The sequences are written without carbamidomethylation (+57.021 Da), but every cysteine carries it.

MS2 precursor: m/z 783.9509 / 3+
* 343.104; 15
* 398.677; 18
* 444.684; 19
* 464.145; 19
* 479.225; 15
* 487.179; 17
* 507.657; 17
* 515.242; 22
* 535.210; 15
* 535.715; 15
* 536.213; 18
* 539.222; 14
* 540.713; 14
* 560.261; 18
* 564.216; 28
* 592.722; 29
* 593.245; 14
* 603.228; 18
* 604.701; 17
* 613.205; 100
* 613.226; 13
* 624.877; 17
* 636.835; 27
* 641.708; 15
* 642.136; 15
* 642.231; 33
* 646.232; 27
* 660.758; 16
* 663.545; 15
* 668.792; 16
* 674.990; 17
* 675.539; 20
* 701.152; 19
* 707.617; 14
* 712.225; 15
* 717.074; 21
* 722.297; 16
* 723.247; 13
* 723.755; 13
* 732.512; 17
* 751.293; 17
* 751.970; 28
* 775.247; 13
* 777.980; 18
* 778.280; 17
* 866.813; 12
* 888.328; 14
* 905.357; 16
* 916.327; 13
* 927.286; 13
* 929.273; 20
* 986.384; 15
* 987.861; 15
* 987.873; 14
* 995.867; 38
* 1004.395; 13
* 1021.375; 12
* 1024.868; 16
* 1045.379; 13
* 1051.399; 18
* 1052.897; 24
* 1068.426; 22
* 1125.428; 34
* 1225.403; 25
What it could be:
* NMGGPYGGGNYGPGGSGGS[Phospho]GGY[Phospho]GGR, high, 85%
* NMGGPYGGGNYGPGGS[Phospho]GGSGGY[Phospho]GGR, very low, 5%
Positional isomers that this scan does not fully resolve.
Modifications: phosphorylation on S19 and phosphorylation on Y22 | Calculated monoisotopic mass: 2348.8307 Da | Error: +0.1 ppm | Backbone bonds with an ion: 8 of 24 | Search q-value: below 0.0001 | Organism: Homo sapiens | Order not fixed by the main ion series: N1-M2, P5-N10, P13-G15, G17-S19, G20-R25
Fragment ions, assuming the first: {"613.205": "y13(2+)", "995.867": "y21(2+)", "1125.428": "b12", "592.722": "y14-H3PO4(2+)", "564.216": "y13-H3PO4(2+)", "646.232": "y6", "1225.403": "y13", "1052.897": "y23(2+)", "1068.426": "b11", "464.145": "y9(2+)", "603.228": "b6-NH3", "1051.399": "b11-NH3", "507.657": "y10(2+)", "487.179": "y11-H3PO4(2+)", "604.701": "y13-NH3(2+)", "778.280": "parent-NH3(3+)", "751.293": "parent-H3PO4(3+)", "905.357": "b10", "343.104": "b4-NH3", "641.708": "y14(2+)", "888.328": "b10-NH3", "723.755": "y15(2+) 13C", "723.247": "y15(2+)", "916.327": "y10-H3PO4", "927.286": "y9"}

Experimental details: Sample organism: Homo sapiens. The sample: strain: HEK293T; material: cell lysate; extract: TiO2 phosphopeptide enrichment. Proteins were proteolysed with trypsin.